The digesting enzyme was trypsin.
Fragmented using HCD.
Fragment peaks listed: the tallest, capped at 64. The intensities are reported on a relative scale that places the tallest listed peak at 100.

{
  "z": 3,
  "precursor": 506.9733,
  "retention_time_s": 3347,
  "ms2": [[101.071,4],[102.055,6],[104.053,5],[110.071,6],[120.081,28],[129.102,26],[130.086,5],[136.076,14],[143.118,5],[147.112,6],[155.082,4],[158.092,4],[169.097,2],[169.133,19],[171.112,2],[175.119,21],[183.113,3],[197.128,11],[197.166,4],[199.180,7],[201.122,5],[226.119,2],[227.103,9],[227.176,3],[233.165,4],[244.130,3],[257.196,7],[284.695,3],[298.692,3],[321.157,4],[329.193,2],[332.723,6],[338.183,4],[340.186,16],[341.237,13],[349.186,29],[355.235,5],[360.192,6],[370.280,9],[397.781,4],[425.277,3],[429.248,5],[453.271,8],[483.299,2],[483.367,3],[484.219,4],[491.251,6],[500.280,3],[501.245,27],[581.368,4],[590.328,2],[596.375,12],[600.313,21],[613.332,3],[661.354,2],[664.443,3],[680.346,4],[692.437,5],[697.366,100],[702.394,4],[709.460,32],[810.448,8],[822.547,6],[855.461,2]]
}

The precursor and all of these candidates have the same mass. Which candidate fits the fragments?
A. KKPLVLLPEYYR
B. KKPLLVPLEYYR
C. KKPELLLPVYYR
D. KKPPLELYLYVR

C; KKPELLLPVYYR.

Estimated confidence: very high
Explained peaks: imm(E) = 102.055, b2++ = 129.102, imm(Y) = 136.076, y1-NH3 = 158.092, int. PV-CO = 169.133, y1 = 175.119, int. PV = 197.128, int. LL-CO = 199.180, int. PE = 227.103, int. LL = 227.176, b2 = 257.196, b5++ = 298.692, y2-NH3 = 321.157, y2 = 338.183, int. PEL = 340.186, y5++ = 349.186, b6++ = 355.235, int. PVY = 360.192, int. PELL = 453.271, y3-NH3 = 484.219, y3 = 501.245, b5 = 596.375, y4 = 600.313, y5-NH3 = 680.346, b6-NH3 = 692.437, y5 = 697.366, b6 = 709.460, y6 = 810.448, b7 = 822.547